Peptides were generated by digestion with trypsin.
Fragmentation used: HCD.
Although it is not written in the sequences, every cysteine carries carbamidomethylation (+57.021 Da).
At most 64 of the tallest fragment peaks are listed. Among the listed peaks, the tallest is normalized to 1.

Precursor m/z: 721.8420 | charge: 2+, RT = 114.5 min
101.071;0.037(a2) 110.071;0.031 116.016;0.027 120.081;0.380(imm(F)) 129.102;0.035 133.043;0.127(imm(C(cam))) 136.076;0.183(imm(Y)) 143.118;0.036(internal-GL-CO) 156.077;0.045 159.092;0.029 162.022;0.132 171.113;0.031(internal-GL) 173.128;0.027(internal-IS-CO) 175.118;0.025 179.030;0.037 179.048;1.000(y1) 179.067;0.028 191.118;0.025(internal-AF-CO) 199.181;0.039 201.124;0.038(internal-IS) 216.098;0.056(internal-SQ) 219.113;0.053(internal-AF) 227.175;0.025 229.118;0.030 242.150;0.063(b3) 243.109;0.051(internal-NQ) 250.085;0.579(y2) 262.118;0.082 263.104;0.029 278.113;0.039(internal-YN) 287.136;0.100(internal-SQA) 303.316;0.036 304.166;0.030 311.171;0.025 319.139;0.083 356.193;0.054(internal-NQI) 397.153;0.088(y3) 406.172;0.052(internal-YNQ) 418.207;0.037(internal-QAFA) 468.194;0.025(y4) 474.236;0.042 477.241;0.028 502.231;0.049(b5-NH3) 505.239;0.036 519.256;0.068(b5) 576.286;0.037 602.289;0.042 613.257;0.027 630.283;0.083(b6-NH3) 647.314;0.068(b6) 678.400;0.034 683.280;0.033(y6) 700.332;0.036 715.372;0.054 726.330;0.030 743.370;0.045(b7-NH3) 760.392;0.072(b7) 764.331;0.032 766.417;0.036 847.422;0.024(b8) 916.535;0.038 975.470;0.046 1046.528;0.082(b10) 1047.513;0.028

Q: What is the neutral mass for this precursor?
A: 1441.669 Da, found by subtracting 1.00728 from the m/z and multiplying the difference by 2.

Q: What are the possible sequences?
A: AGLYNQISQAFAC
Est. probability: 99%

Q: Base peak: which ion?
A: The identity of the m/z 179.048 peak is y1: the last residue (C), charge 1+.

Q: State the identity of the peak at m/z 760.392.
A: Identity of m/z 760.392: b7 - the first 7 residues (AGLYNQI), charge 1+.